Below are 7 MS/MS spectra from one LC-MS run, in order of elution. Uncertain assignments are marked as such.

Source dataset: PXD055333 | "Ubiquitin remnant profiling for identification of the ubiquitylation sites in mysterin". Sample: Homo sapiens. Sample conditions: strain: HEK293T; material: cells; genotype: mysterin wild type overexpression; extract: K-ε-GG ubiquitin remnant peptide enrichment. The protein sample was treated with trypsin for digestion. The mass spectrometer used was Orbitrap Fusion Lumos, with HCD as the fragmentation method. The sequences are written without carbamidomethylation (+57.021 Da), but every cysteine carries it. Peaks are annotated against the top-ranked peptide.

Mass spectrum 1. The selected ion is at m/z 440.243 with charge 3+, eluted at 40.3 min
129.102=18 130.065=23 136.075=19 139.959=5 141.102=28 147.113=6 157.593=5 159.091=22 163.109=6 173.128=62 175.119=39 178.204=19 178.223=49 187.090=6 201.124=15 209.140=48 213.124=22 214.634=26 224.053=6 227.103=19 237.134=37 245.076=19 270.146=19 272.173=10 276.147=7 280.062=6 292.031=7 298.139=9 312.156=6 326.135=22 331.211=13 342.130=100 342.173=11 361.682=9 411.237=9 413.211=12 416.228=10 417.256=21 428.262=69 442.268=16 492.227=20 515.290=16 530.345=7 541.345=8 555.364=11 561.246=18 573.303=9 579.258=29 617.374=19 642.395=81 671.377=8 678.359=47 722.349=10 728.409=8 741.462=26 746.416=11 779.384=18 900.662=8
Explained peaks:
175.119	y1 +R
417.256	y2 +K(+114.04)
530.345	y3 +I
617.374	y4 +S
746.416	y5 +E
442.268	b4
573.303	b5 +M
728.409	y5-H2O
312.156	b3-NH3
213.124	b4-NH3 2+
Peptide matches:
  KAEIMESIK(+114.04)R | probable, 90%
Modified residues: a diglycine remnant of ubiquitin on K9 | Formula: C55H99N17O18S | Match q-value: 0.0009

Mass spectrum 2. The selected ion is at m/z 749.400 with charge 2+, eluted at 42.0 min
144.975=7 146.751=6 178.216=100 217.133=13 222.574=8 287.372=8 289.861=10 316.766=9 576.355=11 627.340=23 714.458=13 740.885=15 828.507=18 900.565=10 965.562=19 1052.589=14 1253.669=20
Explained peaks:
714.458	y5
828.507	y6 +N
965.562	y7 +H
1052.589	y8 +S
1253.669	y10 +SN
627.340	y10 2+
217.133	a2
740.885	prec-NH3 2+
Peptide matches:
  PFSNSHNALK(+114.04)LR | probable, 90%
Modified residues: a diglycine remnant of ubiquitin on K10 | Formula: C65H104N22O19 | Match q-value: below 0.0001

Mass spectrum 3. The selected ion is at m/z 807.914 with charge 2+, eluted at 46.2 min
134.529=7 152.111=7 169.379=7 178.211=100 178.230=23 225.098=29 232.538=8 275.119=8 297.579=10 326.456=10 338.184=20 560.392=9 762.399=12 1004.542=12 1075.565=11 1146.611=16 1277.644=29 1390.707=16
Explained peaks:
762.399	y7
1004.542	y8 +K(+114.04)
1075.565	y9 +A
1146.611	y10 +A
1277.644	y11 +M
1390.707	y12 +I
225.098	b2 +SH
338.184	b3 +I
Peptide matches:
  SHIMAAK(+114.04)AVANTMR | probable, 90%
Modified residues: a diglycine remnant of ubiquitin on K7 | Formula: C66H115N23O20S2 | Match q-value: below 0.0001

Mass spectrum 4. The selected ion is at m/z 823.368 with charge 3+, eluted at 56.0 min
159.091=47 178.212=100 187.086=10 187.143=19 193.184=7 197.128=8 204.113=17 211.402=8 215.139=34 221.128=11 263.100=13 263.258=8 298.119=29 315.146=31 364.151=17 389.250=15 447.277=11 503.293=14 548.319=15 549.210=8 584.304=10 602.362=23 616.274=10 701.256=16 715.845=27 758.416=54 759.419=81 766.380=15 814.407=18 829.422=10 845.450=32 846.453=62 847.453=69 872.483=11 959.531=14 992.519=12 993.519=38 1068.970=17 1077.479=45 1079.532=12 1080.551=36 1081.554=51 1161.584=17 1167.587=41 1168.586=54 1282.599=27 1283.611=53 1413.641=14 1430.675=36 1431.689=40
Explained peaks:
389.250	y2 +K(+114.04)K
503.293	y3 +N
602.362	y4 +V
959.531	y8
1161.584	y10 +DS
1077.479	y18 2+
315.146	b2 +WQ
1068.970	y18-NH3 2+
298.119	b2-NH3
159.091	Imm-W
Peptide matches:
  WQPDTEEEYEDSSGNVVNK(+114.04)K | likely, 75%
  WQPDTEEEYEDSSGNVVNKK(+114.04) | unlikely, 15%

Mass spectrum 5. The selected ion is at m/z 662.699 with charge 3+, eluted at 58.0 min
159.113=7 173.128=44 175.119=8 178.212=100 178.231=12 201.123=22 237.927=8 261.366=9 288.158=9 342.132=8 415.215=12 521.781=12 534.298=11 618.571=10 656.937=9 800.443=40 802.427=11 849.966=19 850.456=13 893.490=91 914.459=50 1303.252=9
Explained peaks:
175.119	y1 +R
914.459	y8
521.781	y9 2+ +K
800.443	y13 2+
849.966	y14 2+ +V
893.490	y15 2+ +S
201.123	b2 +SI
288.158	b3 +S
173.128	a2
Peptide matches:
  SISVTK(+114.04)ITKPDGIVEER | probable, 85%
Modified residues: a diglycine remnant of ubiquitin on K6 | Formula: C85H148N24O30 | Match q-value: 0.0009

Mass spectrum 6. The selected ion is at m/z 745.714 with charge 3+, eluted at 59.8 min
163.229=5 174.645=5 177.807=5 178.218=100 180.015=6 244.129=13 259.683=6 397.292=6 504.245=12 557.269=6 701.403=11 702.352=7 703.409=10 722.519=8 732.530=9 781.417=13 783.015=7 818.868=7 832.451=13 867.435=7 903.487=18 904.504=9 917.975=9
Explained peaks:
703.409	y6
832.451	y7 +E
903.487	y8 +A
867.435	y15 2+
Peptide matches:
  ASTK(+114.04)VEVDMEKAESLQVTR | possible, 40%
  ASTKVEVDMEK(+114.04)AESLQVTR | unlikely, 15%

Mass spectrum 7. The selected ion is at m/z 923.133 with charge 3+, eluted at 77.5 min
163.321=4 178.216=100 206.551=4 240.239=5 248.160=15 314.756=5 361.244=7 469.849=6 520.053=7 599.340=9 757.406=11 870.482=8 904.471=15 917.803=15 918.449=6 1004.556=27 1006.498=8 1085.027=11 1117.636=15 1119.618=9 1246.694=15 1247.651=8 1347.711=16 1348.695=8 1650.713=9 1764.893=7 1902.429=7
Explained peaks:
248.160	y2 +TK
361.244	y3 +L
1004.556	y7
1117.636	y8 +I
1246.694	y9 +E
1347.711	y10 +T
1085.027	y18 2+
599.340	b5
757.406	b7 +SA
904.471	b8 +F
Peptide matches:
  KEDLISAFGTDDQTEICK(+114.04)QILTK | probable, 90%
Modified residues: a diglycine remnant of ubiquitin on K18 | Formula: C118H195N31O43S | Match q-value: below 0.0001